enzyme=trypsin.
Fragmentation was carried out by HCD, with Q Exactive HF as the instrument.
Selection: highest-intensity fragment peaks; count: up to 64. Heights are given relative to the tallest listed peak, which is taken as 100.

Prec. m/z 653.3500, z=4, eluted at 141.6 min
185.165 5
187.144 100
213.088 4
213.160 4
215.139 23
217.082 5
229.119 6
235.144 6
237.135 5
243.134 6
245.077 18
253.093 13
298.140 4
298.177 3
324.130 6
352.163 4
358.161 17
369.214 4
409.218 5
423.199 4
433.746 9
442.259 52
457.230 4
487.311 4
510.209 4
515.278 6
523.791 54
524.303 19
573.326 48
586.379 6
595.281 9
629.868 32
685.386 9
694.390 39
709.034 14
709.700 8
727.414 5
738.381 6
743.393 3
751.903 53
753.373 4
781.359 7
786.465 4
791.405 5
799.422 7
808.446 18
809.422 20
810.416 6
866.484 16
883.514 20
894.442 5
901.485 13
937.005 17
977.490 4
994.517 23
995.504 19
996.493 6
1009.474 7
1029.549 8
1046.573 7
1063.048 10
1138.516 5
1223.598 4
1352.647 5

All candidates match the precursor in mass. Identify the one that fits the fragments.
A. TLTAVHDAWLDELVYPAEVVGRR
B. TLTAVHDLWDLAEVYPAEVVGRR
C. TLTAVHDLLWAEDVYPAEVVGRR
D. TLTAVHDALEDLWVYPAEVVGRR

A
Matched b and y ions stand at 24 for A, 15 for B, 15 for C and 17 for D.

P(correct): 99%
Labelled peaks: 487.311 = y4 | 586.379 = y5 | 786.465 = y7 | 883.514 = y8 | 442.259 = y8(2+) | 1046.573 = y9 | 523.791 = y9(2+) | 573.326 = y10(2+) | 629.868 = y11(2+) | 694.390 = y12(2+) | 751.903 = y13(2+) | 808.446 = y14(2+) | 901.485 = y15(2+) | 937.005 = y16(2+) | 994.517 = y17(2+) | 1063.048 = y18(2+) | 709.034 = y18(3+) | 799.422 = y21(3+) | 215.139 = b2 | 738.381 = b7 | 809.422 = b8 | 995.504 = b9 | 1223.598 = b11 | 1352.647 = b12 | 866.484 = y8-NH3 | 433.746 = y8-NH3(2+) | 1029.549 = y9-NH3 | 515.278 = y9-NH3(2+) | 685.386 = y12-H2O(2+) | 743.393 = y13-NH3(2+) | 298.177 = b3-H2O | 369.214 = b4-H2O | 791.405 = b8-H2O | 977.490 = b9-H2O | 187.144 = a2 | 185.165 = int LV-CO | 213.160 = int LV | 217.082 = int DE-CO | 229.119 = int LD | 237.135 = int VH | 243.134 = int EL | 245.077 = int DE | 253.093 = int HD | 298.140 = int PAE | 324.130 = int HDA | 352.163 = int VHD | 358.161 = int LDE | 409.218 = int TAVH | 423.199 = int AVHD | 457.230 = int DELV | 510.209 = int HDAW